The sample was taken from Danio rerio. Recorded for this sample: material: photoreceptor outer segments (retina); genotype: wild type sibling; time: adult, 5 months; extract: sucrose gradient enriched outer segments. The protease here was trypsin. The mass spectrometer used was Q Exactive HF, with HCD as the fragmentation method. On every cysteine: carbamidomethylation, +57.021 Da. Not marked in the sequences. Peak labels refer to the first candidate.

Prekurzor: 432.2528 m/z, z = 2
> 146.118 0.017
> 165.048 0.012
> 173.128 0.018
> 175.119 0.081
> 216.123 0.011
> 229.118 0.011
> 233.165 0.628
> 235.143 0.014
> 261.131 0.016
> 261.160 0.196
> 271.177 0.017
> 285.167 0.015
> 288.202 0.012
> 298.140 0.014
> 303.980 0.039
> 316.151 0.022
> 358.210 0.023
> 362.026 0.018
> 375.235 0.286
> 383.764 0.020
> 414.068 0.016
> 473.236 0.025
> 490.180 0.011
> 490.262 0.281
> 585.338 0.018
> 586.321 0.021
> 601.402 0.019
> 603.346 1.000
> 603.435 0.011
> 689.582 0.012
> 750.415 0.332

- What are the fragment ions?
  175.119 (y1 +R), 288.202 (y2 +I), 375.235 (y3 +S), 490.262 (y4 +D), 603.346 (y5 +L), 750.415 (y6 +F), 261.160 (b2 +LF), 271.177 (y2-NH3), 358.210 (y3-NH3), 473.236 (y4-NH3), 585.338 (y5-H2O), 586.321 (y5-NH3), 233.165 (a2), 229.118 (int(LD)), 298.140 (int(LDS-H2O)), 316.151 (int(LDS))

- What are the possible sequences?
  1) LFLDSIR (secure, 99%)

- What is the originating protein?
  ATP synthase peripheral stalk subunit F6, mitochondrial (si:ch211-140m22.7, A0A8M3B5K9), residues 413 to 419.

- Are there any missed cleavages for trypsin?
  The peptide contains none.

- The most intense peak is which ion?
  m/z: 603.346 | Ion: y5 | Description: the last 5 residues (LDSIR), charge 1+